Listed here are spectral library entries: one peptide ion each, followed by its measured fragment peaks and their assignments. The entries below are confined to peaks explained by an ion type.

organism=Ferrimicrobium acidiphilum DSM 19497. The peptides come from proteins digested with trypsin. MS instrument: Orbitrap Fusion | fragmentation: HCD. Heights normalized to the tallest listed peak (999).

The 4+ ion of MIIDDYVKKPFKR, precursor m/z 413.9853
136.075  160 <immonium Y>, 217.137  324 <a(2)>, 394.125  177 <internal-DDY>, 533.338  110 <y(8)^2>, 547.338  514 <y(4)>, 590.848  362 <y(9)^2>, 639.851  197 <y(10)-NH3^2>, 648.363  999 <y(10)^2>, 675.438  171 <y(5)>, 704.905  412 <y(11)^2>,
803.533  239 <y(6)>
Reliability: 0.99

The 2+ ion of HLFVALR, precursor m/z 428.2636
110.071  400 <immonium H>, 120.081  63 <immonium F>, 175.120  134 <y(1)>, 223.156  483 <a(2)>, 251.151  378 <b(2)>, 419.262  66 <p-H2O^2>, 458.310  108 <y(4)>, 605.380  999 <y(5)>, 718.463  609 <y(6)>
Reliability: 0.99

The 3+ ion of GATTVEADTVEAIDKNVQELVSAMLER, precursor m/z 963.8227
313.152  187 <b(4)-H2O>, 394.209  153 <y(7)-H2O^2>, 412.218  214 <b(5)-H2O>, 706.355  366 <y(6)>, 805.428  287 <y(7)>, 808.397  118 <b(16)^2>, 973.009  197 <y(17)^2>, 973.510  299 <y(17)^2 isotope>, 1047.553  236 <y(9)>, 1122.060  115 <y(20)-NH3^2>,
1130.582  263 <y(20)^2>, 1131.084  397 <y(20)^2 isotope>, 1157.592  140 <y(10)-H2O>, 1166.099  427 <y(21)^2>, 1175.616  297 <y(10)>, 1230.622  999 <y(22)^2>, 1280.152  356 <y(23)^2>, 1330.681  128 <y(24)^2>, 1331.182  245 <y(24)^2 isotope>, 1388.719  121 <y(12)>,
1631.846  113 <y(14)>
Reliability: 0.99